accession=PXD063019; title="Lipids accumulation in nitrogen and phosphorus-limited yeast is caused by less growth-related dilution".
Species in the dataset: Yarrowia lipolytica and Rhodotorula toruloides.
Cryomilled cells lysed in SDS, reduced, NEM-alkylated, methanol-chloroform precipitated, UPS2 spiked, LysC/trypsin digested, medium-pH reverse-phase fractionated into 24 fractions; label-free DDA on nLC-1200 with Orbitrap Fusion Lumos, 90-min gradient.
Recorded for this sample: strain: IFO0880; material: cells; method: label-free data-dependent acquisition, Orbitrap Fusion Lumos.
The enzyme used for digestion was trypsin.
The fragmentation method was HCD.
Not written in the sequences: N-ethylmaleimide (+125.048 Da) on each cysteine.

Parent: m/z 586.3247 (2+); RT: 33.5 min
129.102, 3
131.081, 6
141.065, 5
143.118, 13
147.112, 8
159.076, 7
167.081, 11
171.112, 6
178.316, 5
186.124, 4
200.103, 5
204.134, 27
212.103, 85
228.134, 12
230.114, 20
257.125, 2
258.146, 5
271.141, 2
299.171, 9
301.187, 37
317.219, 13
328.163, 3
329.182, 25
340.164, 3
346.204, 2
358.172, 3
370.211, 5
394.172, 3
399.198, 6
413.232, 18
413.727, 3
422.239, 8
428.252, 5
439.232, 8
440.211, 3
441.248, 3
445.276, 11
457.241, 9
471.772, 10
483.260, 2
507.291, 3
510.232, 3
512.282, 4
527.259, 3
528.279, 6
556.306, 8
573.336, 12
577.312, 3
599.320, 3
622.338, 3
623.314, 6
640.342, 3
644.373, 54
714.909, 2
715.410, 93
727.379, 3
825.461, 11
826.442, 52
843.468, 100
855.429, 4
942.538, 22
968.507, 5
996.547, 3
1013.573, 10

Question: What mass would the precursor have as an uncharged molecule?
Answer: A neutral mass of 1170.635 Da follows from (m/z − 1.00728) × 2.

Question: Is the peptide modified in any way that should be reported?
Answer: No modification to report.

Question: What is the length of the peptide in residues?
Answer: Its length is 12 residues.

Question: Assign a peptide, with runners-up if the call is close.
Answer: ASAVQAAQQLGK
Reliability: 0.99
Other contenders: none in contention

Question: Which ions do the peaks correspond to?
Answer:
843.468: y8
715.410: y7
212.103: b3-H2O
644.373: y6
826.442: y8-NH3
301.187: a4
204.134: y2
329.182: b4
942.538: y9
230.114: b3
143.118: int AV-CO
317.219: y3
573.336: y5
228.134: int VQ
445.276: y4
1013.573: y10
471.772: y9^2
457.241: b5
299.171: int AVQ
556.306: y5-NH3
422.239: y8^2
147.112: y1
439.232: b5-H2O
159.076: b2
399.198: int QAAQ
131.081: a2
171.112: int AV
528.279: b6
428.252: y4-NH3
141.065: b2-H2O
258.146: int SAV
370.211: int QQL
200.103: int QA
855.429: b9
186.124: y2-H2O
507.291: y10^2
599.320: b7
328.163: int AQQ
441.248: int AQQL
413.727: y8-NH3^2
129.102: y1-H2O
727.379: b8
996.547: y10-NH3
440.211: b5-NH3
271.141: int QAA
257.125: int QQ

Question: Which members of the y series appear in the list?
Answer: y1, y2, y3, y4, y5, y6, y7, y8, y9 and y10.

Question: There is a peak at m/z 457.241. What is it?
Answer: The peak at m/z 457.241 is the ion b5, which here means the first 5 residues (ASAVQ), charge 1+.